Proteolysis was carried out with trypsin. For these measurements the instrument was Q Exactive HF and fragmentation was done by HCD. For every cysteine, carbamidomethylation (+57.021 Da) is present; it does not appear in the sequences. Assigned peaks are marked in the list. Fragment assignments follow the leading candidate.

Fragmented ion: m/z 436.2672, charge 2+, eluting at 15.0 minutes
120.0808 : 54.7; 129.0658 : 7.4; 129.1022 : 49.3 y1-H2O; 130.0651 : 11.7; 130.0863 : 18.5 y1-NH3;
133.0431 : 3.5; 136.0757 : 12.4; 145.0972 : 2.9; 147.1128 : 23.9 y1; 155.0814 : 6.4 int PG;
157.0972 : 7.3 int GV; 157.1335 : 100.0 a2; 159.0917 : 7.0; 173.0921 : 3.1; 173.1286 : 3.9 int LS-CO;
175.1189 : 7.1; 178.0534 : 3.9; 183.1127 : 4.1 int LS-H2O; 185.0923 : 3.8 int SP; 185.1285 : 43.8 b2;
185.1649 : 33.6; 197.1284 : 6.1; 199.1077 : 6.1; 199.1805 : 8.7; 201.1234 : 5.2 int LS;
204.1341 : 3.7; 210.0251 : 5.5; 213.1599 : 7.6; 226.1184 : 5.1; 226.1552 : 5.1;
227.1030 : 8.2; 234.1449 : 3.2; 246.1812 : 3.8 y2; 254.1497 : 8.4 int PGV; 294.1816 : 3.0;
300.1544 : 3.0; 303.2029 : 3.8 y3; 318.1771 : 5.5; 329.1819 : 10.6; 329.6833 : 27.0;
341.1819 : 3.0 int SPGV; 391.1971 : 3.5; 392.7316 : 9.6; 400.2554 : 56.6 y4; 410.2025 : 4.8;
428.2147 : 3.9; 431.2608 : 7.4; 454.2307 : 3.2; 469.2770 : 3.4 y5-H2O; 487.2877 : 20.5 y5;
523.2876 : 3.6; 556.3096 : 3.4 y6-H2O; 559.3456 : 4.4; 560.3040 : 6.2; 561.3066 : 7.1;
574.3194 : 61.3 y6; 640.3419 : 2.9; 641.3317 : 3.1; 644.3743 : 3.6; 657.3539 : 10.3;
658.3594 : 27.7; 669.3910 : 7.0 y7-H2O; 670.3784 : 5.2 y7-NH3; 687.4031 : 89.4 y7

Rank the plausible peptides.
  ALLSSPGVK (99%)

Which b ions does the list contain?
b2.

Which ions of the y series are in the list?
y1, y2, y3, y4, y5, y6 and y7.

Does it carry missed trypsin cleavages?
No site was missed.